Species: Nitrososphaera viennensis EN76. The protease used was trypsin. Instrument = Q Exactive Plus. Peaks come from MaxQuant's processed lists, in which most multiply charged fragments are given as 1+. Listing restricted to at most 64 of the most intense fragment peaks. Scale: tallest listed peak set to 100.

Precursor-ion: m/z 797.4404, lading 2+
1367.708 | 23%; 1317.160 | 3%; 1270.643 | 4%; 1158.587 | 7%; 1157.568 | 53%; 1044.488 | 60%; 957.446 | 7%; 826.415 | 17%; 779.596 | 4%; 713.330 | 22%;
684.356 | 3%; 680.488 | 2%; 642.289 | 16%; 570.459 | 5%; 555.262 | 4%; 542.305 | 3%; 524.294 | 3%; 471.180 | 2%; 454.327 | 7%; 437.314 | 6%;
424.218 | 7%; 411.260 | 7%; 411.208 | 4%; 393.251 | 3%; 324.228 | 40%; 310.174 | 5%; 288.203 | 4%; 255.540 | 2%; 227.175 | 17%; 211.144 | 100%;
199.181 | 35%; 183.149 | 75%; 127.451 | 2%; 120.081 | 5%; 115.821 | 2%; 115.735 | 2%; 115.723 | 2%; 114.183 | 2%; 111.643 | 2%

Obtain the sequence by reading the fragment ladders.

The precursor m/z of 797.4404 at charge 2+ translates to a neutral mass of 1592.866 Da.

y ladder as read from the C-terminus, with water plus a proton (19.018) as the base:
y2 310.174: +291.156 = possibly K + Y (order not shown)
y3 424.218: +114.044 = N
y4 555.262: +131.044 = M
y5 642.289: +87.027 = S
y6 713.330: +71.041 = A
y7 826.415: +113.085 = L/I
y8 957.446: +131.031 = M
y9 1044.488: +87.042 = S
y10 1157.568: +113.080 = L/I
y11 1270.643: +113.075 = L/I
y12 1367.708: +97.065 = P
From the end of the y ladder to the whole peptide (MH+): 226.17 = a gap consistent with L/I + L/I

b-ion series, N-terminus onward, starting at 1.007 (a proton):
b2 227.175: +226.168 = a gap consistent with L/I + L/I
b3 324.228: +97.053 = P
b4 437.314: +113.086 = L/I

These steps get as far as [226.168 Da]PLLSMLASMN[291.156 Da], leaving the gaps open. L is written for L/I.

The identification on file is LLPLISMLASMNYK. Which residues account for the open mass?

LL accounts for the 226.168 gap (calc. 226.168).
YK accounts for the 291.156 gap (calc. 291.158).
Calculated mass 1592.867 Da; observed 1592.866 Da.

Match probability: 99%
Peak annotations: 183.149 is internal LP-28, 199.181 is a_2, 211.144 is internal LP, 227.175 is b_2, 310.174 is y_2, 324.228 is b_3, 411.260 is internal PLIS, 424.218 is y_3, 437.314 is b_4, 555.262 is y_4, 642.289 is y_5, 684.356 is y_12^2, 713.330 is y_6, 826.415 is y_7, 957.446 is y_8, 1044.488 is y_9, 1157.568 is y_10, 1270.643 is y_11, 1367.708 is y_12